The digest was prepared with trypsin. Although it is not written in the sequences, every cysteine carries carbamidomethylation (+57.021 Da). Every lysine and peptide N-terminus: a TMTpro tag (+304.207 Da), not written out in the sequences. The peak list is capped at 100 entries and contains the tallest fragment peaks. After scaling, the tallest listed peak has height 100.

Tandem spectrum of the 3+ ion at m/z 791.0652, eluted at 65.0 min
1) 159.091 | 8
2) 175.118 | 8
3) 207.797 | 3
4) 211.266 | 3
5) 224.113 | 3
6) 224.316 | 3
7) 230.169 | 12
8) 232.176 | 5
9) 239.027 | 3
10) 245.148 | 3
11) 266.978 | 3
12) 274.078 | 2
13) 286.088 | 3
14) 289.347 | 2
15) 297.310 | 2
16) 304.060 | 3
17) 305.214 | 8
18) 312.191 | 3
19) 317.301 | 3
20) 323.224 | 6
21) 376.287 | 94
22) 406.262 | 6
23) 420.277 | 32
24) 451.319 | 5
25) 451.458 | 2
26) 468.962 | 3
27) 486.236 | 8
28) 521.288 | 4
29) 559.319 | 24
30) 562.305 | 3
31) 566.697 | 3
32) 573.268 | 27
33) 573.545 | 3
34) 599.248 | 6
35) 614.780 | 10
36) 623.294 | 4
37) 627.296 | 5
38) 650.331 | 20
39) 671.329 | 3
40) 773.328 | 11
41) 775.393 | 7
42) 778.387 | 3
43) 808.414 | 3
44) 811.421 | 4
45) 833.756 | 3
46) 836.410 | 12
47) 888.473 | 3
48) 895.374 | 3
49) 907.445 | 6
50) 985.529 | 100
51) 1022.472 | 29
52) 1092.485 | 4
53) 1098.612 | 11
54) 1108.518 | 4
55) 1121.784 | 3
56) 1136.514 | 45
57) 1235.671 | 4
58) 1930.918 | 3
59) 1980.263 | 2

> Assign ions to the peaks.
159.091 = imm. W | 175.118 = y1 | 305.214 = tag ion | 312.191 = int(PLT) | 521.288 = b2 | 559.319 = y5 | 627.296 = int(PLTDAE) | 650.331 = b3 | 775.393 = y7 | 808.414 = a4 | 836.410 = b4 | 888.473 = y8 | 907.445 = b5 | 985.529 = y9 | 1022.472 = b6 | 1098.612 = y10 | 1108.518 = a7 | 1136.514 = b7 | 1235.671 = y11

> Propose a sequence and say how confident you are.
SEEWADNHLPLTDAELAR
Estimated confidence: 0.99
Alternative assignments: n/a

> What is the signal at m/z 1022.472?
m/z 1022.472 is identified as b6, representing the first 6 residues (SEEWAD), charge 1+.

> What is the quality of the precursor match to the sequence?
Theoretical m/z = 791.0665, thus error = -1.6 ppm.

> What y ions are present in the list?
y1, y5, y7, y8, y9, y10 and y11.